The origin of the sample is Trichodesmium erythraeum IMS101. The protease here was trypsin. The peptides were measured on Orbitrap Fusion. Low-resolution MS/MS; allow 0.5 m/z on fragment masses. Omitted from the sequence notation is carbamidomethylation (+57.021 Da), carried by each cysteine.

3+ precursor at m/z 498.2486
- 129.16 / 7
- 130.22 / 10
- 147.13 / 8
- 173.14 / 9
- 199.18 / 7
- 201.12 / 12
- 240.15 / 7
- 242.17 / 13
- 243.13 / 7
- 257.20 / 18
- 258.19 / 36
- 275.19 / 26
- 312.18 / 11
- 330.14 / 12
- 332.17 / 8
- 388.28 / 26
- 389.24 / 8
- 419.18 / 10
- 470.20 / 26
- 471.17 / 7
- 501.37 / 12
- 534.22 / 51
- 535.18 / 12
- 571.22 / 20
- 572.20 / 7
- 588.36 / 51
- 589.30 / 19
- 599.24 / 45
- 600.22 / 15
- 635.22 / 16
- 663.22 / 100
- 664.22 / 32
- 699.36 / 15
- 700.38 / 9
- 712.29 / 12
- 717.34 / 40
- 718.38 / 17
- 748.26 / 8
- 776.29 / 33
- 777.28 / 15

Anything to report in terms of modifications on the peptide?
Yes, it is modified: oxidation on M3.

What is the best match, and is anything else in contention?
DRM(ox)DELESLIQK (confident)

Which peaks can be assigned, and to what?
y_1: 147.13
y_2: 275.19
y_3: 388.28
y_4: 501.37
y_5: 588.36
y_6: 717.34
b_3: 419.18
b_4: 534.22
b_5: 663.22
b_5²⁺: 332.17
b_6: 776.29
y_1-H2O: 129.16
y_2-H2O: 257.20
y_2-NH3: 258.19
a_5: 635.22
y_3 13C: 389.24
b_4 13C: 535.18
y_5 13C: 589.30
b_5 13C: 664.22
y_6 13C: 718.38
b_6 13C: 777.28

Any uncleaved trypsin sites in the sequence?
The sequence shows 1: after R2.

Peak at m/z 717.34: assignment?
m/z 717.34 is assigned as y_6, that is, the last 6 residues (ESLIQK), charge 1+.

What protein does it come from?
Photosystem II protein PsbQ (Tery_1794, Q114M1), residues 51 to 62.

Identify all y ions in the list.
y1, y2, y3, y4, y5 and y6.